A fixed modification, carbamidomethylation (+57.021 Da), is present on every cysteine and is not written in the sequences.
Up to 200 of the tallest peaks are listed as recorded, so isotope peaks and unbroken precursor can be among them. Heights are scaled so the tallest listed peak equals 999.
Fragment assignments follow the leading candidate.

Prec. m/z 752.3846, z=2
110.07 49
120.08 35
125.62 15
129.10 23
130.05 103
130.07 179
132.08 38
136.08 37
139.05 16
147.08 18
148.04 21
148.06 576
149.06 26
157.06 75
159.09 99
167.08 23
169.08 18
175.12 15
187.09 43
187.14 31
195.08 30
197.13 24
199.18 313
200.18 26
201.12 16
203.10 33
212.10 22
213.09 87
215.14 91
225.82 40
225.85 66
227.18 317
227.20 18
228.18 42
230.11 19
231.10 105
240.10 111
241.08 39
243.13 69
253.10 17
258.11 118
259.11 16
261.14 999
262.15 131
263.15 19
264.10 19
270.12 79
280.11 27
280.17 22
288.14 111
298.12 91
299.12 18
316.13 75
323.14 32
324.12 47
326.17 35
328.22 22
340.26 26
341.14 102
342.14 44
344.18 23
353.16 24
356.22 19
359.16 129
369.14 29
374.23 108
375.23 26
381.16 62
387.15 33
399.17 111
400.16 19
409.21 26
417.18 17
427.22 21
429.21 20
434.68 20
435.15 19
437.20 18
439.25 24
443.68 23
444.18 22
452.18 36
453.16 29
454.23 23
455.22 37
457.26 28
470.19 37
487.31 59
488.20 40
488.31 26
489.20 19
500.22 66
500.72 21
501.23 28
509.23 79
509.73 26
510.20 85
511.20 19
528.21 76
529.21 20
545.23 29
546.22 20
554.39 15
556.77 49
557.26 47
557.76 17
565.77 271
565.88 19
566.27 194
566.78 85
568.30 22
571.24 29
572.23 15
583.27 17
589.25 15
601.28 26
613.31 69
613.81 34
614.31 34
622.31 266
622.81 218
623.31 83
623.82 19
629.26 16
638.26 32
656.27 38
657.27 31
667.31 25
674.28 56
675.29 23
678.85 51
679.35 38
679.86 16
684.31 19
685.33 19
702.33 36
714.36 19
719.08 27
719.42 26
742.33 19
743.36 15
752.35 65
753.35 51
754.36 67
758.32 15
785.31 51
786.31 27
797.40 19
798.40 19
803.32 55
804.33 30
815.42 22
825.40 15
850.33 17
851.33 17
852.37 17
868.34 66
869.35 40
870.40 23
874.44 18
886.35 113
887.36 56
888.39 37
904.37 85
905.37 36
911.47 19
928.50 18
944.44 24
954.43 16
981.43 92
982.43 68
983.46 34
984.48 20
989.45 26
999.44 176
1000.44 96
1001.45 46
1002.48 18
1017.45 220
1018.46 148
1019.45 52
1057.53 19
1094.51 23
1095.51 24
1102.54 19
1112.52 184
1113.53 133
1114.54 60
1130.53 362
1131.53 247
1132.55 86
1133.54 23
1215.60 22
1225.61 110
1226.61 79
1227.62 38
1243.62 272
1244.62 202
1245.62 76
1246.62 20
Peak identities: y1 +E (148.06) | y2 +L (261.14) | y3 +L (374.23) | y4 +L (487.31) | b2 +EW (316.13) | b3 +T (417.18) | b4 +E (546.22) | b5 +Q (674.28) | b6 +E (803.32) | b7 +T (904.37) | b8 +L (1017.45) | b9 +L (1130.53) | b10 +L (1243.62) | y1-H2O (130.05) | y2-H2O (243.13) | y3-H2O (356.22) | b2-H2O (298.12) | b3-H2O (399.17) | b4-H2O (528.21) | b5-H2O (656.27) | b6-H2O (785.31) | b7-H2O (886.35) | b8-H2O (999.44) | b9-H2O (1112.52) | b10-H2O (1225.61) | a2 (288.14) | a8 (989.45) | a9 (1102.54) | internal TL-CO (187.14) | internal TL-H2O (197.13) | internal LL-CO (199.18) | internal TE-CO (203.10) | internal TE-H2O (213.09) | internal TL (215.14) | internal LL (227.18) | internal EQ-CO (230.11) | internal TE (231.10) | internal EQ-H2O (240.10) | internal EQ (258.11) | internal ETL-H2O (326.17) | internal TLL (328.22) | internal LLL (340.26) | internal TEQ-H2O (341.14) | internal ETL (344.18) | internal TEQ (359.16) | internal EQE-H2O (369.14) | internal EQE (387.15) | internal ETLL (457.26) | internal TEQE (488.20) | internal WTEQ (545.23) | Imm-W (159.09) | y1 iso1 (149.06) | internal LL-CO iso1 (200.18) | internal LL iso1 (228.18) | internal EQ iso1 (259.11) | y2 iso1 (262.15) | y2 iso2 (263.15) | b2-H2O iso1 (299.12) | y3 iso1 (375.23) | y4 iso1 (488.31) | internal TEQE iso1 (489.20) | b4-H2O iso1 (529.21) | b5-H2O iso1 (657.27) | b5 iso1 (675.29) | b6-H2O iso1 (786.31) | b7-H2O iso1 (887.36) | b7 iso1 (905.37) | b8-H2O iso1 (1000.44) | b8-H2O iso2 (1001.45) | b8 iso1 (1018.46) | b8 iso2 (1019.45) | b9-H2O iso1 (1113.53) | b9-H2O iso2 (1114.54) | b9 iso1 (1131.53) | b10-H2O iso1 (1226.61) | b10-H2O iso2 (1227.62) | b10 iso1 (1244.62) | b10 iso2 (1245.62) | b10 iso3 (1246.62)
Peptide call: EWTEQETLLLLE
Confidence: 0.90
Modifications: none
Chemical formula: C68H106N14O24
Precursor mass error: +2.8 ppm
Intensity explained: 62%
Order not fixed by the main ion series: E1-W2

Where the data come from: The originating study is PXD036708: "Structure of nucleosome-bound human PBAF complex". The analysed material came from Homo sapiens. The sample: strain: Expi293F; material: purified recombinant PBAF complex bound to acetylated nucleosome; treatment: DSS cross-linking with ADP-BeF3. Peptides were produced with trypsin as the protease. Setup: Q Exactive, HCD.